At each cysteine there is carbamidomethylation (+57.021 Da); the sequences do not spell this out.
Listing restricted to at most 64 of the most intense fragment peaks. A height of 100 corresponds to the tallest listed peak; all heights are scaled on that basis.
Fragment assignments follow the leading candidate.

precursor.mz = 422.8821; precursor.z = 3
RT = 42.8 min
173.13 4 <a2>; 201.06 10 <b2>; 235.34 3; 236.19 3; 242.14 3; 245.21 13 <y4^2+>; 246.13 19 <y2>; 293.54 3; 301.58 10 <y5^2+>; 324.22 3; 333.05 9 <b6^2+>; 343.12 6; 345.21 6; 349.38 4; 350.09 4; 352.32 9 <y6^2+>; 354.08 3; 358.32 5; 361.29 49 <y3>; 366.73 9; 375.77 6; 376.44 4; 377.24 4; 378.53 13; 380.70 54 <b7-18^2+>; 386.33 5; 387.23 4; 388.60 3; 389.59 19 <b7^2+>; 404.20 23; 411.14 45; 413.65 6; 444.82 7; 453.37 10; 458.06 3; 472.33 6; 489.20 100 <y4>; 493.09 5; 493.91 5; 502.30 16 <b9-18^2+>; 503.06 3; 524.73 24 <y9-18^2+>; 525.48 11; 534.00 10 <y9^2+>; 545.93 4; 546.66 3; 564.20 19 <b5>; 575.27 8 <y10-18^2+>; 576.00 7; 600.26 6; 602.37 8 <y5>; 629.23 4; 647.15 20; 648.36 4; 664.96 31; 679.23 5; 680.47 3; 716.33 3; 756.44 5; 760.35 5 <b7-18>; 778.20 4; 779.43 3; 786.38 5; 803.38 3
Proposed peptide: VTYEATLQDAR
Est. probability: 99%
Elemental formula: C54H87N15O20; Theoretical neutral mass: 1265.6252 Da; Share of listed intensity explained: 54%; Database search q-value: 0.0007; Observed mass: 1265.624 Da

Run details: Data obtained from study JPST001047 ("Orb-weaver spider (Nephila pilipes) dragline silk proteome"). Taxonomy: Nephila pilipes. Recorded for this sample: material: dragline silk. The proteins had been digested by trypsin. Note that the instrument was LTQ Orbitrap. Fragments were measured at unit resolution, so match them within 0.5 m/z.